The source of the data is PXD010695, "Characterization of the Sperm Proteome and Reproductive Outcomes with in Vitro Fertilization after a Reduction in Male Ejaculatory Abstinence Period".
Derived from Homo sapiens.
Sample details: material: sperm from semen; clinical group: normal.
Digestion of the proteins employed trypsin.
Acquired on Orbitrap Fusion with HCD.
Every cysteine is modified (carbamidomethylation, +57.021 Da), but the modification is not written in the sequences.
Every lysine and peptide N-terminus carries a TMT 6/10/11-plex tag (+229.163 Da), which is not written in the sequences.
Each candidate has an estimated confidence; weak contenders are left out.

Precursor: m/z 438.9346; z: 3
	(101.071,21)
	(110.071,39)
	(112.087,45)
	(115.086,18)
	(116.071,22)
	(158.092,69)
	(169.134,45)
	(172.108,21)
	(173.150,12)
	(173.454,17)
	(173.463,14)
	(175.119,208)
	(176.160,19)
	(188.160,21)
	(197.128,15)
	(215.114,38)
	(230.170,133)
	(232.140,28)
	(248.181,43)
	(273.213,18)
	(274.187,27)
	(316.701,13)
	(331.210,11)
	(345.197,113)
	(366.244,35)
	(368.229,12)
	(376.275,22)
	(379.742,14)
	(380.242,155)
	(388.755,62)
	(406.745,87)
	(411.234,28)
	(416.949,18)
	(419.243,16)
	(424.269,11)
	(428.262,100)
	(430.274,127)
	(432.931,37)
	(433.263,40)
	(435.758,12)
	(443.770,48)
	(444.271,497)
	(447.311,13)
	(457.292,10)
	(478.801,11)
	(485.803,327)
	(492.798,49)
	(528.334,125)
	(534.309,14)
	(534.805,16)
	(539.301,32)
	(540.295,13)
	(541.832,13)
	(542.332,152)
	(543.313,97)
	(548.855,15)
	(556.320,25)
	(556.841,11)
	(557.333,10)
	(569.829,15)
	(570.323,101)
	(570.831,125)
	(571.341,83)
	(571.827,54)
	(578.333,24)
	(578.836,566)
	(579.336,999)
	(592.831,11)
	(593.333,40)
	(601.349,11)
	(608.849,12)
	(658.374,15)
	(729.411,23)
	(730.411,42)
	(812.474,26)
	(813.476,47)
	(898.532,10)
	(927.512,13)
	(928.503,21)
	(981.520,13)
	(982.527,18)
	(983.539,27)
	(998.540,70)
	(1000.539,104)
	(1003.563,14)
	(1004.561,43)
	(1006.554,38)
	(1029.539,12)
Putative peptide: DGKQPVGR, very high
Modifications: only the fixed ones; Elemental formula: C51[13C]8H101N15[15N]2O16; Calculated monoisotopic mass: 1313.7821 Da; Intensity explained: 36%
Explained peaks: y(1) = 175.119; y(2) = 232.140; y(3) = 331.210; y(4) = 428.262; y(5) = 556.320; y(6)++ = 457.292; y(7)++ = 485.803; b(1) = 345.197; b(3)++ = 380.242; b(4)++ = 444.271; b(5)++ = 492.798; b(6)++ = 542.332; y(1)-NH3 = 158.092; y(2)-NH3 = 215.114; y(4)-NH3 = 411.234; b(4)-NH3++ = 435.758; precursor-H2O+++ = 432.931; precursor-NH3+++ = 433.263; Imm-Q = 101.071; Imm-R-NH3 = 112.087; tag ion = 230.170